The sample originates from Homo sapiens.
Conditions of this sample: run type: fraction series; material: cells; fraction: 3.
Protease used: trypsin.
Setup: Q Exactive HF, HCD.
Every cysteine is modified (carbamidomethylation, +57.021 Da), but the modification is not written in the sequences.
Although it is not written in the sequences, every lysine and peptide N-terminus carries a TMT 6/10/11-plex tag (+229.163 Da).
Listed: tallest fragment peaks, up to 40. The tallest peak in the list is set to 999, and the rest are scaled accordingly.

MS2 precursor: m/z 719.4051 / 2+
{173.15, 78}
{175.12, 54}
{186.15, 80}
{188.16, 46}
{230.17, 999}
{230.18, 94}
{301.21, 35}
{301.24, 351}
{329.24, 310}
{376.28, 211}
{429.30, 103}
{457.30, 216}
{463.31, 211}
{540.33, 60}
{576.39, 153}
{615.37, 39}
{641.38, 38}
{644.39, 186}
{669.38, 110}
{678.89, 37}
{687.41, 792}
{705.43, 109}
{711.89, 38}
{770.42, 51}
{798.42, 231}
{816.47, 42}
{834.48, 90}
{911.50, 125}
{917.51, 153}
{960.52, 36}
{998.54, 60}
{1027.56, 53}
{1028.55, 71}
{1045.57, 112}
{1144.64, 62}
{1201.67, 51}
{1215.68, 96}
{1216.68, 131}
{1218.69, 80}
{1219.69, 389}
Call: VQM[Oxidation]EELSK (prob. 99%)
PTMs: oxidation on M3 | Chemical formula: C56[13C]8H110N12[15N]2O20S | Calculated monoisotopic mass: 1436.7951 Da | Matched intensity: 72% | Backbone bonds with an ion: 7 of 7 | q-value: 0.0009 | Taxon: Homo sapiens | Order not fixed by the main ion series: none
Matched peaks:
| m/z | ion |
|---|---|
| 230.17 | intact tag |
| 301.24 | a1 |
| 329.24 | b1 |
| 376.28 | y1 |
| 429.30 | a2 |
| 457.30 | b2 |
| 463.31 | y2 |
| 540.33 | b3-64 |
| 576.39 | y3 |
| 669.38 | b4-64 |
| 687.41 | precursor-64^2+ |
| 705.43 | y4 |
| 798.42 | b5-64 |
| 816.47 | y5-18 |
| 834.48 | y5 |
| 911.50 | b6-64 |
| 917.51 | y6-64 |
| 998.54 | b7-64 |
| 1045.57 | y7-64 |